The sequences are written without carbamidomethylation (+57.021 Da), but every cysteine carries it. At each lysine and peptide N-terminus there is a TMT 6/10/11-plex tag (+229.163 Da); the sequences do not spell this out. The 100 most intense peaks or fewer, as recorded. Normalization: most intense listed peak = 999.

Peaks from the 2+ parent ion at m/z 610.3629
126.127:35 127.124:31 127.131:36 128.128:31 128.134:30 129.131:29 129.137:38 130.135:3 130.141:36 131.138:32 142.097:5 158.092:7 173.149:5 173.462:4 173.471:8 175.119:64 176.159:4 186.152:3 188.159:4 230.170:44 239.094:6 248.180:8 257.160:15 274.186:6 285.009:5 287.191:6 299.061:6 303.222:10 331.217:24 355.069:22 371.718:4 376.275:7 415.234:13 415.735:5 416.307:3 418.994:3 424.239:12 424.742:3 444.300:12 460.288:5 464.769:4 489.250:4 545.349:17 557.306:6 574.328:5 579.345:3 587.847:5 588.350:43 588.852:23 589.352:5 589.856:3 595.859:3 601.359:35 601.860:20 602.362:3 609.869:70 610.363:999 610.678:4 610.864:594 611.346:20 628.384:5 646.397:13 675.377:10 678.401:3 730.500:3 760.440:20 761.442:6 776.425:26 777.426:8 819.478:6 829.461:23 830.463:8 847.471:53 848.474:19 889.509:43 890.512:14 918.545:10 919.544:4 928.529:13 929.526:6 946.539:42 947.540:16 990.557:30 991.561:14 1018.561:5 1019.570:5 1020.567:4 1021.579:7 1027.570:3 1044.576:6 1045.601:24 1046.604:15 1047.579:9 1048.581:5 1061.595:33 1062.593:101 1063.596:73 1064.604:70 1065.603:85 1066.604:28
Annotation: 175.12 -> y(1) | 274.19 -> y(2) | 460.29 -> y(4) | 574.33 -> y(5) | 675.38 -> y(6) | 776.43 -> y(7) | 889.51 -> y(8) | 331.22 -> b(1) | 444.30 -> b(2) | 545.35 -> b(3) | 646.40 -> b(4) | 760.44 -> b(5) | 847.47 -> b(6) | 946.54 -> b(7) | 1045.60 -> b(8) | 158.09 -> y(1)-17 | 257.16 -> y(2)-17 | 557.31 -> y(5)-17 | 628.38 -> b(4)-18 | 829.46 -> b(6)-18 | 928.53 -> b(7)-18 | 303.22 -> a(1) | 416.31 -> a(2) | 819.48 -> a(6) | 918.55 -> a(7) | 601.36 -> precursor-18(2+) | 610.36 -> precursor(2+) | 230.17 -> cleaved tag | 126.13 -> tag reporter | 127.12 -> tag reporter | 127.13 -> tag reporter | 128.13 -> tag reporter | 128.13 -> tag reporter | 129.13 -> tag reporter | 129.14 -> tag reporter | 130.14 -> tag reporter | 130.14 -> tag reporter | 131.14 -> tag reporter | 601.86 -> precursor-18(2+) isotope | 602.36 -> precursor-18(2+) 2nd isotope | 610.86 -> precursor(2+) isotope | 761.44 -> b(5) isotope | 777.43 -> y(7) isotope | 830.46 -> b(6)-18 isotope | 848.47 -> b(6) isotope | 890.51 -> y(8) isotope | 919.54 -> a(7) isotope | 929.53 -> b(7)-18 isotope | 947.54 -> b(7) isotope | 1046.60 -> b(8) isotope
Sequence: TLTTNSVVR
Posterior probability: 99%
Modified residues: only the fixed ones
Precursor mass error: -1.8 ppm
Bond coverage: 8 of 8
Protein's organism: Chaetomium thermophilum
Order not shown by the fragments: none

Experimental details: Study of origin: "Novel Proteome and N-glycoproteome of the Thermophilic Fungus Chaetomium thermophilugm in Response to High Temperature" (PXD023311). The sample material stems from Thermochaetoides thermophila. The sample: strain: CGMCC 3.17990; material: mycelium; medium: CCM medium; time: 3 days growth; temperature: 30, 50 and 55 °C mixed in one TMT set; fraction: 3. The digesting enzyme was trypsin. Mass spectrometer: Q Exactive Plus. Fragmentation method: HCD.